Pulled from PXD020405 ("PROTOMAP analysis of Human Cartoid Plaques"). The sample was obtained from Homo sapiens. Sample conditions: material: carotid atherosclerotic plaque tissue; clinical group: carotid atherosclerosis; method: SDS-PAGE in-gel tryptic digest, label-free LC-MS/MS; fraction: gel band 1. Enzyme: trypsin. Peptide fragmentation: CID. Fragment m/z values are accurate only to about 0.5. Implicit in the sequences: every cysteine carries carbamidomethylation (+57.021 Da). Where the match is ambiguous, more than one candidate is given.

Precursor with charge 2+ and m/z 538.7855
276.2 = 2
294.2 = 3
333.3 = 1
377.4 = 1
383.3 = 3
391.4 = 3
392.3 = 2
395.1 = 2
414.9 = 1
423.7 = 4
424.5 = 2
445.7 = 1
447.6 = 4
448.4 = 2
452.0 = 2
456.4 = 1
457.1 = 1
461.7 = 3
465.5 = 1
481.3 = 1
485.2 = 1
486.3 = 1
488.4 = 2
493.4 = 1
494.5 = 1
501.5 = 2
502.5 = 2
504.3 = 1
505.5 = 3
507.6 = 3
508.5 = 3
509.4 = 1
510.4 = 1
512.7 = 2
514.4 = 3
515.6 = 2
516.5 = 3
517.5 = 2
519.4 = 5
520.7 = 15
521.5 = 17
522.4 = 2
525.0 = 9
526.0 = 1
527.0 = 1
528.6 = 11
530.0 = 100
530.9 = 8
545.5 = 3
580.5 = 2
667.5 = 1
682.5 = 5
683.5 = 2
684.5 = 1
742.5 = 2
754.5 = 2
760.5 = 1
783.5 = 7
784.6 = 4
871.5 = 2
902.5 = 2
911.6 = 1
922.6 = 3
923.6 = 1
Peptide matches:
1. [+27.9949]-HQTHGSLLR, probability 0.85
2. something else, probability 0.15
Modified residues: formylation on the N-terminus; Matched intensity: 46%; Species: Homo sapiens; Measured neutral mass: 1075.556 Da; Order not shown by the fragments: H1-Q2, G5-R9
Labelled peaks: 276.2 [b2-H2O], 294.2 [b2], 395.1 [b3], 514.4 [b4-H2O], 530.0 [precursor-H2O++], 545.5 [y5], 682.5 [y6], 683.5 [y6 13C], 783.5 [y7], 784.6 [y7 13C]